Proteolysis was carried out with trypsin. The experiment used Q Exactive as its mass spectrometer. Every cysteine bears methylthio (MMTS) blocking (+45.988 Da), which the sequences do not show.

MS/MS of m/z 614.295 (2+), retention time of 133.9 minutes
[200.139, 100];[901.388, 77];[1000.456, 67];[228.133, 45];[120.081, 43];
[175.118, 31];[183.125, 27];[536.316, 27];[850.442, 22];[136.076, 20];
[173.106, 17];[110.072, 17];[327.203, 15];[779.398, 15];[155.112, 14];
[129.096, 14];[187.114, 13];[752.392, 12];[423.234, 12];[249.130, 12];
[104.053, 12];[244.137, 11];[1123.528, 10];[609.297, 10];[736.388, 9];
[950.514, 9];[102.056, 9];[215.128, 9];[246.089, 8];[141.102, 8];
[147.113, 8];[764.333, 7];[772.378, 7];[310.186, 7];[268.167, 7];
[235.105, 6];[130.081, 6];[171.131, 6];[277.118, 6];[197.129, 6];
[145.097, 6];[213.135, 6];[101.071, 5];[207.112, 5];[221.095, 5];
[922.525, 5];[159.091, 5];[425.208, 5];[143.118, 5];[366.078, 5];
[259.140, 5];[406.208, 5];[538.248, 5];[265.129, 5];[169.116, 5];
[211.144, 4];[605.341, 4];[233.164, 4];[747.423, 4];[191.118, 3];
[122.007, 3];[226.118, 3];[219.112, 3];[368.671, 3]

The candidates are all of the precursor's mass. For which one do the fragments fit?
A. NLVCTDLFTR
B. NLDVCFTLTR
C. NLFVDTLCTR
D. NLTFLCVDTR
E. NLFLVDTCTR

NLVCTDLFTR, choice A. Match counts for b and y ions: 8 for A, 3 for B, 4 for C, 3 for D and 3 for E.

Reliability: near certain, 99%
Fragment assignments: 175.118 [y1]; 423.234 [y3]; 536.316 [y4]; 752.392 [y6]; 901.388 [y7]; 1000.456 [y8]; 228.133 [b2]; 327.203 [b3]; 259.140 [y2-NH3]; 406.208 [y3-NH3]; 200.139 [a2]; 366.078 [internal-CTD]; 120.081 [immonium F]